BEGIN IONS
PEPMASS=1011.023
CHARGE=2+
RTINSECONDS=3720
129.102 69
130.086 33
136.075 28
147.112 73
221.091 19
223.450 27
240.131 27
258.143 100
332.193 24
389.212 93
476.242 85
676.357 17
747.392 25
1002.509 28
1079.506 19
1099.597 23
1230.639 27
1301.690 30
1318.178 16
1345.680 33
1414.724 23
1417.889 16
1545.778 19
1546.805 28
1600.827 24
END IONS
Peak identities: y1 +K = 147.112, y3 +GQ = 332.193, y4 +G = 389.212, y5 +S = 476.242, y7 +SL = 676.357, y8 +A = 747.392, y12 = 1230.639, y13 +A = 1301.690, y16 +GEL = 1600.827, b2 +YG = 221.091, b13 = 1345.680, y1-H2O = 129.102, y1-NH3 = 130.086, y2-NH3 = 258.143, parent-NH3++ = 1002.509, imm(Y) = 136.075
Match: YGISGELAMRPVASLSGGQK [confident, 99%]
Chemical formula: C87H145N25O28S; Matched intensity: 78%; Residues whose order the peaks leave open: Y1-G2, I3-S4, G5-L7, M9-V12, S14-L15, G18-Q19

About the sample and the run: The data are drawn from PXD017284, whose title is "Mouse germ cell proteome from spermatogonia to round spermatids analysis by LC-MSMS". Derived from Mus musculus. Experimental condition: material: male germ cells; fraction: fraction 5. Peptides were generated by digestion with trypsin. Acquisition: HCD on Q Exactive HF.